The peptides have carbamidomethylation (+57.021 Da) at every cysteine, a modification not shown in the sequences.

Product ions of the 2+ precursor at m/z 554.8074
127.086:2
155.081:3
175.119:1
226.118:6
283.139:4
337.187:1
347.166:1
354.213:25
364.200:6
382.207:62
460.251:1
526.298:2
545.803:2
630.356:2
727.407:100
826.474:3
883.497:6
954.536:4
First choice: GPAGVPGLLGDR - 0.99
Calculated mass: 1107.6037 Da | Precursor error: -3.1 ppm | Bond coverage: 9 of 11 | Order taken from the database: G7-L8, G10-D11
What each peak is: 127.086 (a2); 155.081 (b2); 175.119 (y1); 226.118 (b3); 283.139 (b4); 347.166 (y3); 354.213 (a5); 364.200 (b5-H2O); 382.207 (b5); 460.251 (y4); 526.298 (y11(2+)); 545.803 (precursor-H2O(2+)); 630.356 (y6); 727.407 (y7); 826.474 (y8); 883.497 (y9); 954.536 (y10)

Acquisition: The sample: run type: standard. Fragmentation | HCD. The sample consists of synthetic peptides.